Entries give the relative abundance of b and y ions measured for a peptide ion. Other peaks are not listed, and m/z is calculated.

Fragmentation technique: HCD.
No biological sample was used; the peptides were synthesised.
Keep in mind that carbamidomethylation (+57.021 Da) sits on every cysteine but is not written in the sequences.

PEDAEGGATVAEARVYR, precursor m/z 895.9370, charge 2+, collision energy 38
725.38/100.00 (y14++),
342.13/75.00 (b3),
625.34/47.00 (y12++),
175.12/41.99 (y1),
782.89/31.01 (y15++),
227.10/29.00 (b2),
413.17/27.00 (b4),
664.39/22.00 (y5),
542.21/13.00 (b5),
437.25/11.00 (y3),
1249.66/11.00 (y12),
864.47/8.00 (y7),
689.86/7.00 (y13++),
963.54/7.00 (y8),
338.18/6.00 (y2),
568.31/5.00 (y10++),
596.83/5.00 (y11++),
1064.58/5.00 (y9),
1192.64/5.00 (y11),
482.27/4.00 (y8++),
1135.62/4.00 (y10),
532.80/2.00 (y9++),
599.23/2.00 (b6),
656.25/2.00 (b7),
727.29/2.00 (b8),
793.43/2.00 (y6),
1127.49/2.00 (b12),
1354.62/2.00 (b14),
1378.71/2.00 (y13),
1616.76/2.00 (b16)

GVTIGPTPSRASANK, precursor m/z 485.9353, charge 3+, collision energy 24
543.29/100.00 (y11++),
650.35/31.01 (y13++),
514.78/26.00 (y10++),
599.83/22.00 (y12++),
258.14/10.00 (b3),
157.10/7.00 (b2),
415.73/3.00 (y8++),
830.45/3.00 (y8),
371.23/1.00 (b4),
428.25/1.00 (b5)

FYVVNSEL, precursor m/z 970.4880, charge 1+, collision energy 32
311.14/100.00 (b2),
410.21/36.01 (b3),
348.18/3.00 (y3),
509.28/3.00 (b4),
261.14/2.00 (y2),
462.22/2.00 (y4)

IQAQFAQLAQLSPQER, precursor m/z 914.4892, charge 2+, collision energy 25
616.30/100.00 (y5),
928.48/93.75 (y8),
242.15/81.25 (b2),
529.27/75.00 (y4),
729.39/56.25 (y6),
857.45/56.25 (y7),
971.53/56.25 (b9),
659.35/50.00 (b6),
1169.63/50.00 (y10),
1212.67/50.00 (b11),
1240.66/50.00 (y11),
900.49/43.75 (b8),
1041.57/43.75 (y9),
175.12/37.50 (y1),
441.25/37.50 (b4),
1586.83/37.50 (y14),
313.19/31.25 (b3),
588.31/31.25 (b5),
1387.73/31.25 (y12),
1099.59/25.00 (b10),
1299.71/25.00 (b12),
787.41/18.75 (b7)

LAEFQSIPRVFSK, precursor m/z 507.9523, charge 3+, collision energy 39
733.44/100.00 (y6),
933.55/66.02 (y8),
185.13/47.00 (b2),
1061.61/20.00 (y9),
234.14/18.99 (y2),
846.52/16.00 (y7),
147.11/14.00 (y1),
367.22/12.00 (y6++),
604.84/11.00 (y10++),
531.31/8.00 (y9++),
314.17/7.00 (b3),
381.21/7.00 (y3),
636.38/6.00 (y5),
1208.68/6.00 (y10),
467.28/5.00 (y8++),
423.76/4.00 (y7++),
704.88/4.00 (y12++),
480.28/3.00 (y4),
669.36/3.00 (y11++)